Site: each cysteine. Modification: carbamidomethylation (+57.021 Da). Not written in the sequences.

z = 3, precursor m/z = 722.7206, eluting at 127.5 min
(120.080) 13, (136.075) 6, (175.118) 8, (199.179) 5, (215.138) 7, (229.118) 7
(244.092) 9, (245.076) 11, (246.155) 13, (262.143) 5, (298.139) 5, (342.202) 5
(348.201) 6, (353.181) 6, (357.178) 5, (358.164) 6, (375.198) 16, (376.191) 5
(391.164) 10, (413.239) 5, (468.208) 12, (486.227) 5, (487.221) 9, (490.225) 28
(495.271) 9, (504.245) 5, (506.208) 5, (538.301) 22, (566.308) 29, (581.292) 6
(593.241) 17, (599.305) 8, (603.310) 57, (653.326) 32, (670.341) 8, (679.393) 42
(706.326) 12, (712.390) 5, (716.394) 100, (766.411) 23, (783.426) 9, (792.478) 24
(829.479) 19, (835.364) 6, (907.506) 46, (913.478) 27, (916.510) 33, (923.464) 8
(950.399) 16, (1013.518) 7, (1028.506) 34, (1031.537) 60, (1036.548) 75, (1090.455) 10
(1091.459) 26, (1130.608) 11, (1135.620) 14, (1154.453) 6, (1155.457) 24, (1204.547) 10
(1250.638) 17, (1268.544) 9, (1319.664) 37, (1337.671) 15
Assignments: y1 +R 175.118 | y2 +A 246.155 | y3 +E 375.198 | y4 +D 490.225 | y5 +I 603.310 | y6 +L 716.394 | y7 +I 829.479 | y8 +S 916.510 | y9 +D 1031.537 | y10 +V 1130.608 | b3 +PLH 348.201 | b4 +F 495.271 | b5 +A 566.308 | b6 +I 679.393 | b7 +I 792.478 | b8 +D 907.506 | b9 +E 1036.548 | b10 +V 1135.620 | b11 +D 1250.638 | b12 +S 1337.671 | y9-H2O 1013.518 | b12-H2O 1319.664 | internal-ID 229.118 | internal-DE 245.076 | internal-IID 342.202 | internal-IDE 358.164 | internal-AIID 413.239 | immonium F 120.080
Match: PLHFAIIDEVDSILIDEAR
Certainty: 99%
Calculated monoisotopic mass: 2165.1368 Da | Precursor error: +1.4 ppm | Matched intensity: 63% | Bonds covered: 16 of 18 | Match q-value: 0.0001 | Precursor neutral mass: 2165.140 Da | Stretches of unproven order: P1-H3

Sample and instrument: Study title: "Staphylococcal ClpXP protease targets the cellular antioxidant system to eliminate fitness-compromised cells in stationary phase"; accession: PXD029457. Organism(s): Staphylococcus aureus. Digestion protease: trypsin. Spectra from Orbitrap Fusion Lumos.